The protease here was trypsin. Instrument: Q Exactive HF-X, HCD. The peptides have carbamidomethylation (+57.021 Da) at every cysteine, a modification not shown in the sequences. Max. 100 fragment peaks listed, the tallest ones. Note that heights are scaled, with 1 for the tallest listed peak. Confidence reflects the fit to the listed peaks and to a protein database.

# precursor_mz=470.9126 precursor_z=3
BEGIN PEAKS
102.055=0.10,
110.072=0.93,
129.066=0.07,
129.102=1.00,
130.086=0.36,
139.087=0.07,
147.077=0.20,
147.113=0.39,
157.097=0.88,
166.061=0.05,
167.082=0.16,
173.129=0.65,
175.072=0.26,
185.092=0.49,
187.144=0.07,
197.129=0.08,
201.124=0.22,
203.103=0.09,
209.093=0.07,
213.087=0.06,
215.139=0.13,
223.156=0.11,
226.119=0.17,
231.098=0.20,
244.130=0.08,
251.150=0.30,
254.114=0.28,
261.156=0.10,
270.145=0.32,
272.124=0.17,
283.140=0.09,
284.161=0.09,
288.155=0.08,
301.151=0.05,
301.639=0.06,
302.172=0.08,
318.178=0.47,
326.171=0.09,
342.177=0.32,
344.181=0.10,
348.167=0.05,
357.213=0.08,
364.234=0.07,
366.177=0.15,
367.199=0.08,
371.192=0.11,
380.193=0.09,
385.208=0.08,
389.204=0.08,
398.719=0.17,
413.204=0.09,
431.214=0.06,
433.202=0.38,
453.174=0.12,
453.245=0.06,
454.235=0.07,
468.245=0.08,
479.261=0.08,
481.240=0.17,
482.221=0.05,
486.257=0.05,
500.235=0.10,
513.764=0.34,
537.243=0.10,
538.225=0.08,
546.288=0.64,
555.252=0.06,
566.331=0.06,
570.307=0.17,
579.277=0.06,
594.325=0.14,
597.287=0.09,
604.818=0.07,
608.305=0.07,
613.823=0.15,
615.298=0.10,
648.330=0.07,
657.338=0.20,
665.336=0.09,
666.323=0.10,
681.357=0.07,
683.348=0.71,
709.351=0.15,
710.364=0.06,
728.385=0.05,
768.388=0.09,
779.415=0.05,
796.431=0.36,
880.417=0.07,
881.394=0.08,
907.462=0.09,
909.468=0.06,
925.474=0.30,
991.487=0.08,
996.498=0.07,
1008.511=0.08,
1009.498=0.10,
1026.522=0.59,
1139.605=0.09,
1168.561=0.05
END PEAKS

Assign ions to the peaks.
147.113 [y1+], 261.156 [y2+], 318.178 [y3+], 433.202 [y4+], 546.288 [y5+], 683.348 [y6+], 342.177 [y6++], 796.431 [y7+], 398.719 [y7++], 925.474 [y8+], 1026.522 [y9+], 513.764 [y9++], 1139.605 [y10+], 570.307 [y10++], 613.823 [y11++], 657.338 [y12++], 185.092 [b2+], 272.124 [b3+], 385.208 [b4+], 486.257 [b5+], 615.298 [b6+], 728.385 [b7+], 129.102 [y1-H2O+], 130.086 [y1-NH3+], 301.151 [y3-NH3+], 665.336 [y6-H2O+], 666.323 [y6-NH3+], 907.462 [y8-H2O+], 454.235 [y8-H2O++], 1008.511 [y9-H2O+], 1009.498 [y9-NH3+], 604.818 [y11-H2O++], 648.330 [y12-H2O++], 167.082 [b2-H2O+], 254.114 [b3-H2O+], 367.199 [b4-H2O+], 468.245 [b5-H2O+], 597.287 [b6-H2O+], 157.097 [a2+], 244.130 [a3+], 357.213 [a4+], 147.077 [internal SS-CO], 173.129 [internal SL-CO], 175.072 [internal SS], 187.144 [internal LT-CO], 197.129 [internal LT-H2O], 201.124 [internal SL], 203.103 [internal TE-CO], 213.087 [internal TE-H2O], 215.139 [internal LT], 223.156 [internal LH-CO], 231.098 [internal TE], 251.150 [internal LH], 270.145 [internal SSL-H2O], 284.161 [internal SLT-H2O], 288.155 [internal SSL], 302.172 [internal SLT], 326.171 [internal LTE-H2O], 344.181 [internal LTE], 364.234 [internal LHL], 366.177 [internal HLD], 380.193 [internal ELH], 389.204 [internal SSLT], 431.214 [internal SLTE], 479.261 [internal LHLD], 481.240 [internal TELH], 102.055 [Imm-E], 110.072 [Imm-H]

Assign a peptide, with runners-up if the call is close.
1. PSSLTELHLDGNK (99%)

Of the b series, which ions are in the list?
b2, b3, b4, b5, b6 and b7.